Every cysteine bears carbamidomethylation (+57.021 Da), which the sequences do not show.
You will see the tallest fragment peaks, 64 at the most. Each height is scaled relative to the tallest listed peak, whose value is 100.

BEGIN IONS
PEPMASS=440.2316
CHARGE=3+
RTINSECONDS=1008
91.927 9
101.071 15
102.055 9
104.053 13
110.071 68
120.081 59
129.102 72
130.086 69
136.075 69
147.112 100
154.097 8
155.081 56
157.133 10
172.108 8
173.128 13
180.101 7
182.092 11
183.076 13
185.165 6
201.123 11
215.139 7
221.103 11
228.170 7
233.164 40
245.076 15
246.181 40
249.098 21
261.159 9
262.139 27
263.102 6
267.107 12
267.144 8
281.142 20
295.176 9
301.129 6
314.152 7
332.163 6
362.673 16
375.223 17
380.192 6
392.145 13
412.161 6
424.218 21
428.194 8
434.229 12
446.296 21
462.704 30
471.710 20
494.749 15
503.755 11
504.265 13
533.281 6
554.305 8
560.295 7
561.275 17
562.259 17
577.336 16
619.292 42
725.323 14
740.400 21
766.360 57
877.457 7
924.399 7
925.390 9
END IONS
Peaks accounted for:
- y1 +K, 147.112
- y2 +V, 246.181
- y4 +SI, 446.296
- y5 +M, 577.336
- y6 +Y, 740.400
- y7 +H, 877.457
- y8++ +E, 503.755
- y9++ +L, 560.295
- y1-H2O, 129.102
- y1-NH3, 130.086
- y2-H2O, 228.170
- y4-NH3++, 215.139
- y8-H2O++, 494.749
- b2-H2O, 182.092
- b2-NH3, 183.076
- b3-H2O, 295.176
- b4-H2O, 424.218
- b5-H2O, 561.275
- b5-NH3, 562.259
- b5-H2O++, 281.142
- b6-NH3, 725.323
- b6-H2O++, 362.673
- b7-H2O++, 428.194
- b8-H2O++, 471.710
- a1, 101.071
- a2, 172.108
- p-H2O+++, 434.229
- internal-SI-CO, 173.128
- internal-SI, 201.123
- internal-EH-H2O, 249.098
- internal-EH, 267.107
- internal-HY, 301.129
- internal-MSI-H2O, 314.152
- internal-MSI, 332.163
- internal-LEH, 380.192
- immonium E, 102.055
- immonium M, 104.053
- immonium H, 110.071
- immonium Y, 136.075
Interpretation: QALEHYMSIVK
How sure: firm, 99%
Not ruled out: none found
Modified residues: none | Molecular formula: C59H95N15O17S | Calculated mass: 1317.6751 Da | Mass error: -1.6 ppm | Matched intensity: 64% | Bonds covered: 8 of 10 | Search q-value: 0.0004 | Source protein: Pyruvate carboxyltransferase (Cthe_3157, A3DK73) | Protein's organism: Acetivibrio thermocellus | Neutral mass: 1317.673 Da | Residues whose order the peaks leave open: Q1-A2, S8-I9

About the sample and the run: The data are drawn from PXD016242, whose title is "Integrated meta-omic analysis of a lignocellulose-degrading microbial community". Digestion: trypsin. Which instrument and fragmentation? Q Exactive and HCD.